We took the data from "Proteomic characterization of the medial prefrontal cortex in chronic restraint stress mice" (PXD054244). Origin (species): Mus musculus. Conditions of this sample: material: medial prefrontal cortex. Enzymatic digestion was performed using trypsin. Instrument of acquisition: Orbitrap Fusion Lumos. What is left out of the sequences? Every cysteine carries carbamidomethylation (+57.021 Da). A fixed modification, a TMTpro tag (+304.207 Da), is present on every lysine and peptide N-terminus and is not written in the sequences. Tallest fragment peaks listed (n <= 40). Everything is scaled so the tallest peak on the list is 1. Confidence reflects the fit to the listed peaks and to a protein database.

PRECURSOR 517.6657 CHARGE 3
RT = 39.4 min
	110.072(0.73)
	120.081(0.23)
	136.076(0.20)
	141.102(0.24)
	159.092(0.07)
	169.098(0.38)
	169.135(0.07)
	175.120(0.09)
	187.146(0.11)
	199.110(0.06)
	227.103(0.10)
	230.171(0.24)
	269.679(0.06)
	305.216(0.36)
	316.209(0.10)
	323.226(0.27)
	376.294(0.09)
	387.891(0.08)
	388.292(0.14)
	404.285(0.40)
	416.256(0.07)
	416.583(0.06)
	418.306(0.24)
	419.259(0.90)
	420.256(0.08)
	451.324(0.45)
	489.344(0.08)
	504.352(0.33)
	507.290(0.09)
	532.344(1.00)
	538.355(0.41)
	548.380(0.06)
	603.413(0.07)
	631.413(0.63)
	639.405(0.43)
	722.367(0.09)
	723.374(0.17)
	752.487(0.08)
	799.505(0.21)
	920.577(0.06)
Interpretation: NIVPALTSK
Match confidence: 0.99
Close rivals: none found
PTMs: only the fixed ones
Formula: C58[13C]14H125N13[15N]4O19
Mass error: +4.1 ppm
Matched intensity: 59%
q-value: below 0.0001
Source protein: ATP-dependent (S)-NAD(P)H-hydrate dehydratase (Naxd, Q9CZ42)
Position in protein: 55-63
Precursor neutral mass: 1549.975 Da
Order not fixed by the main ion series: P4-A5
Explained peaks: 532.344 b2; 419.259 b1; 631.413 b3; 451.324 y1; 639.405 y3; 538.355 y2; 169.098 internal PA; 305.216 intact tag; 504.352 a2; 141.102 internal PA-CO; 799.505 b5; 752.487 y4; 603.413 a3; 920.577 y6; 269.679 y2++